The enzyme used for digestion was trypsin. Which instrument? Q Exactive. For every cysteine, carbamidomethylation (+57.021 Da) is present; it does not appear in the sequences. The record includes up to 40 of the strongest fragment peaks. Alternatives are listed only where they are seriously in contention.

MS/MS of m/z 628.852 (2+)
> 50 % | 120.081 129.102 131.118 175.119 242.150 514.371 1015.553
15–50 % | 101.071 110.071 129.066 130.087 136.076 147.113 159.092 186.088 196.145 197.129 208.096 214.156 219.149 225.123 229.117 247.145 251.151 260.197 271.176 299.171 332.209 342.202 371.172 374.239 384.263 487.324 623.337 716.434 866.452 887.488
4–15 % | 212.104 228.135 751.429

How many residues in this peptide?
Number of residues: 12.

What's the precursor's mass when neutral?
1255.689 Da, i.e. (m/z − 1.00728) × 2.

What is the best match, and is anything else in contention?
LQGAGNTQLNLK, 99%

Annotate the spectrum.
y1 at 147.113, y2 at 260.197, y3 at 374.239, y4 at 487.324, y6 at 716.434, y8 at 887.488, y10 at 1015.553, b2 at 242.150, b3 at 299.171, y1-H2O at 129.102, y1-NH3 at 130.087, b2-NH3 at 225.123, a2 at 214.156, a3 at 271.176, int. GAG at 186.088, immonium Q at 101.071